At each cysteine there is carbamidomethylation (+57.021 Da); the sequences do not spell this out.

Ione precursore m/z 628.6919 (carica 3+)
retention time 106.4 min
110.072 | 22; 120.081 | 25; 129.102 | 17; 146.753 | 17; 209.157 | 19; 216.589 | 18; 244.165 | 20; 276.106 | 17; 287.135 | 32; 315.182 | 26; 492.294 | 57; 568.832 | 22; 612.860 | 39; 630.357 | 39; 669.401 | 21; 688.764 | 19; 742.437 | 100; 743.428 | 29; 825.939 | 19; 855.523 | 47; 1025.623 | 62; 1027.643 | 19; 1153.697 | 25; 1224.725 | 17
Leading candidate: TGQM(ox)LLAQGLILHFLGR - near certain
Modified residues: oxidation on M4 | Elemental formula: C85H142N24O22S | Error: +4.6 ppm | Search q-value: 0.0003 | Protein match: Cysteine protease (Atg4c, F1M3M0) | Protein positions: 115-131 | Taxon: Rattus norvegicus | Observed mass: 1883.054 Da | Residues whose order the peaks leave open: T1-Q3, M4-L5, G9-L10, F14-R17
Explained peaks: 742.437 [y6], 1025.623 [y9], 492.294 [y4], 855.523 [y7], 612.860 [y11^2], 287.135 [b3], 315.182 [y5^2], 120.081 [Imm-F], 1153.697 [y10], 568.832 [y10-NH3^2], 110.072 [Imm-H], 669.401 [y12^2], 1224.725 [y11]

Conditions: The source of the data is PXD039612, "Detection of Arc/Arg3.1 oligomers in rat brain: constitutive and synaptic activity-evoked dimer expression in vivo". The sample comes from Rattus norvegicus. Digestion of the proteins employed trypsin. Instrument = Orbitrap Exploris 480; fragmentation = HCD.